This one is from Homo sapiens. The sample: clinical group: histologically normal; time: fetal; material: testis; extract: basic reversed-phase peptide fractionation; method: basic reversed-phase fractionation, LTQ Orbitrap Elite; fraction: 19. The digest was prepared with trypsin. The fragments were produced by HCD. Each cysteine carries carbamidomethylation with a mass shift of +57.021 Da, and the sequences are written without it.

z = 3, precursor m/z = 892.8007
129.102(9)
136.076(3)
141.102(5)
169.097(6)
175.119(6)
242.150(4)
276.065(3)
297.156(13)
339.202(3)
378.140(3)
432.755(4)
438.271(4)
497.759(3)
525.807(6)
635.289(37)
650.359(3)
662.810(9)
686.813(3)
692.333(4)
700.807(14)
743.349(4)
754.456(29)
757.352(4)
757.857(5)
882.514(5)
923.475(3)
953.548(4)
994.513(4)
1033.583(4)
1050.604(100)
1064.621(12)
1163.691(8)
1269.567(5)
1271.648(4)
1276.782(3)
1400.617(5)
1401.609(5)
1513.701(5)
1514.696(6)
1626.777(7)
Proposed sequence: KIEAAHCLACDMLIPAQPQLLQR (confidence 0.99)
Modified residues: only the fixed ones | Monoisotopic mass: 2675.3710 Da | Precursor mass error: +3.5 ppm | Source protein: A-kinase anchor protein 8 (AKAP8, O43823) | Location: 475-497 | Observed mass: 2675.380 Da
Annotation: y1 (175.119), y6 (754.456), y7 (882.514), y8 (953.548), y9 (1050.604), y9(2+) (525.807), y10 (1163.691), y11 (1276.782), b6 (650.359), b8 (923.475), b9 (994.513), b9(2+) (497.759), b11 (1269.567), b11(2+) (635.289), b12 (1400.617), b12(2+) (700.807), b13 (1513.701), b13(2+) (757.352), b14 (1626.777), y9-NH3 (1033.583), int PA-CO (141.102), int PA (169.097), int QL (242.150), int CD (276.065), int PAQ (297.156), int PQL (339.202), b13(2+) M+1 (757.857), b12 M+1 (1401.609), b13 M+1 (1514.696)